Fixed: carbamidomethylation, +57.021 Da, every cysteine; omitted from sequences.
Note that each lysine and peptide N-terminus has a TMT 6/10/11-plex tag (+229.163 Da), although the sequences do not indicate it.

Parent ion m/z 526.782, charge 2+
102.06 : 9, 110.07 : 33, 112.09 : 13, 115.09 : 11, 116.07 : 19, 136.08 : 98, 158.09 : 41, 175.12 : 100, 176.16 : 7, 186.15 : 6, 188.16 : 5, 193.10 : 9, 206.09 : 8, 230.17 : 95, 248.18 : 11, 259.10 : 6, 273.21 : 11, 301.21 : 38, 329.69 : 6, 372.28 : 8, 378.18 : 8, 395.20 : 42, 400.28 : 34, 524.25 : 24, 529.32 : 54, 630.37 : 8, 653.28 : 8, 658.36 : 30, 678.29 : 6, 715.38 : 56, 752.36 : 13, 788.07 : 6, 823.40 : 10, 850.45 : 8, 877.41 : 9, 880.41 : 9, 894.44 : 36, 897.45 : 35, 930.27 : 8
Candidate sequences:
* AVEEGYR 99%
Elemental formula: C43[13C]4H74N11[15N]O15
Bond coverage: 6 of 6
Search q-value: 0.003
From protein: Ephrin type-A receptor 5 (EPHA5, P54756)
Protein positions: 890-896
Measured neutral mass: 1051.549 Da
Stretches of unproven order: none
Peaks accounted for:
102.06: imm. E
112.09: imm. R-NH3
136.08: imm. Y
158.09: y1-NH3
175.12: y1
230.17: cleaved tag
273.21: a1
301.21: b1
372.28: a2
378.18: y3-NH3
395.20: y3
400.28: b2
524.25: y4
529.32: b3
630.37: a4
653.28: y5
658.36: b4
715.38: b5
752.36: y6

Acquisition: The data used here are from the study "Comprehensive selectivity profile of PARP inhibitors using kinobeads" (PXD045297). Material from Homo sapiens was analysed. Recorded for this sample: material: lysate mix of HEK293, K-562, HepG2 cells and placenta; method: kinobeads pull-down, TMT labelled. enzyme=trypsin.